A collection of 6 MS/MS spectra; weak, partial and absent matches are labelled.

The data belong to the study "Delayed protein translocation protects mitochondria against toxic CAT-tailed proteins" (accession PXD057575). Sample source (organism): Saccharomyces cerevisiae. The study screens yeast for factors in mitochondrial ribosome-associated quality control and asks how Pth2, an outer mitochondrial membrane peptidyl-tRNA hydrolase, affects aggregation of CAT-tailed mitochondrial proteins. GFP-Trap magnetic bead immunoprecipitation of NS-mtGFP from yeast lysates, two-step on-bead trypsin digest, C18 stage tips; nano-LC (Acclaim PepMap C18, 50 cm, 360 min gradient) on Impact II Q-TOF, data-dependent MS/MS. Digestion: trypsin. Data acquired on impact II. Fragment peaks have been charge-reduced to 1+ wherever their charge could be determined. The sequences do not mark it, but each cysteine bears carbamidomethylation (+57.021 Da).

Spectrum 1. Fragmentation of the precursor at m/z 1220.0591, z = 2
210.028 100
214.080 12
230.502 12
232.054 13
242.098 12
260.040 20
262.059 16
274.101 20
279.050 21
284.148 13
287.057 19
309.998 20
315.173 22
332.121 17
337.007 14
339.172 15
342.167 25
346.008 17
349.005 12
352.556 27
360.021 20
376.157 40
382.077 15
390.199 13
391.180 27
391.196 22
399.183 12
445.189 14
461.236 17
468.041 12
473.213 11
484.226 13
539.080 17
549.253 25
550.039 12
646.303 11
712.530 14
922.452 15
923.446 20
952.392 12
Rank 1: SIEEWEEDAIESVPYLASDEK
Certainty: 0.60
Other possibilities: none
Annotated peaks: 391.180: y3, 549.253: y5, 922.452: y8

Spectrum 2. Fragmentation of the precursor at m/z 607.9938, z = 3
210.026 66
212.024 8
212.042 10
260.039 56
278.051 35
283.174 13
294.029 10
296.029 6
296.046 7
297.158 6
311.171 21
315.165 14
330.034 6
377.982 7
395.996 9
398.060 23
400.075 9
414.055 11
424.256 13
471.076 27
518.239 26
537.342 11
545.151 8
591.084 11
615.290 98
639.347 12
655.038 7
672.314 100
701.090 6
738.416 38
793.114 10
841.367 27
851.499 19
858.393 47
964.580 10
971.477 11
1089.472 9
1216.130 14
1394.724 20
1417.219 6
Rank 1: VGISAPGGVLLWGPPGCGK
Certainty: 0.90
Other possibilities: none
Formula: C83H132N22O22S | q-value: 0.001 | Residues the ladder does not order: V1-A5, P6-G8, P15-K19
Annotated peaks: 311.171: internal-PGGV, 424.256: internal-PGGVL, 518.239: y5, 537.342: internal-PGGVLL, 615.290: y6, 639.347: b8, 672.314: y7, 738.416: b9, 841.367: y8-NH3, 851.499: b10, 858.393: y8, 964.580: b11, 971.477: y9, 1394.724: y14

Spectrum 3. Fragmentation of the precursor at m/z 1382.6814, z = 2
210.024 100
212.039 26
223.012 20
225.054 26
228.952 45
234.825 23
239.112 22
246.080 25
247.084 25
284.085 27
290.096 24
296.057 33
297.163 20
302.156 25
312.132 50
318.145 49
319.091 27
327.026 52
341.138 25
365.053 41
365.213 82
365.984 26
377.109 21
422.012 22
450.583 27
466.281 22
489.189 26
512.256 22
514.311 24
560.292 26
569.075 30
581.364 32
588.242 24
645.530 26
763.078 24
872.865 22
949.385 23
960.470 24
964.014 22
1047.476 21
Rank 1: LQGEEGDLDLVSFIALDEELQSTSR
Certainty: 0.60
Other possibilities: none
Annotated peaks: 1047.476: y9-NH3

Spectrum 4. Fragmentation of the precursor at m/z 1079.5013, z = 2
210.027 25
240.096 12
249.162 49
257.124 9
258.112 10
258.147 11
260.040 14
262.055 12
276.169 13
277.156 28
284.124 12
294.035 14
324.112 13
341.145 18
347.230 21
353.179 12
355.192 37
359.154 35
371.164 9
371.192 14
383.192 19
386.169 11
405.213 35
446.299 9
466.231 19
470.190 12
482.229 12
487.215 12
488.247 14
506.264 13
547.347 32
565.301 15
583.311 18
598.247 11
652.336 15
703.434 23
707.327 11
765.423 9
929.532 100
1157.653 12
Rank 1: GISVNNSDTETYEFLPDTR
Certainty: 0.60
Other possibilities: none
Annotated peaks: 258.147: b3, 276.169: y2, 488.247: y4, 583.311: y5-H2O

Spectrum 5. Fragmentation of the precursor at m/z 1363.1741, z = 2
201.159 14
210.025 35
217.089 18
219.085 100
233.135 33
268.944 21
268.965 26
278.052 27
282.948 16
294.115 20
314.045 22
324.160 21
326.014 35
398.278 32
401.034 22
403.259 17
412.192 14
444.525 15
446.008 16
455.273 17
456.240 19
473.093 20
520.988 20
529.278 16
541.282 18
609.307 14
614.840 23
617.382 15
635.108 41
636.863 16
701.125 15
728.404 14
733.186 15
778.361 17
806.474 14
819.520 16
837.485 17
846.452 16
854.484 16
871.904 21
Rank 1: IPGLCTVLETFDSDPQSTFIVTER
Certainty: 0.60
Other possibilities: none
Annotated peaks: 541.282: b5, 854.484: b8, 871.904: y15^2+

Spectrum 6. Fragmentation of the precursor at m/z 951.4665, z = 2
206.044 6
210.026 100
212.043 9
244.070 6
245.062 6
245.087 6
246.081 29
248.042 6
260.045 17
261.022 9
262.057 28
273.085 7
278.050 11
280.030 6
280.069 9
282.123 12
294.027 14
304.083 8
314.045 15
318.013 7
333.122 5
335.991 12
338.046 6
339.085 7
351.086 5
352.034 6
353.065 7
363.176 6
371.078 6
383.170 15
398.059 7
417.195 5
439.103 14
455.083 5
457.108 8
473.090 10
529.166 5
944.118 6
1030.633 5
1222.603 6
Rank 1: SHGTPLSSDVDFEEIIR
Certainty: 0.60
Other possibilities: none
Annotated peaks: 282.123: b3, 383.170: b4, 1222.603: y10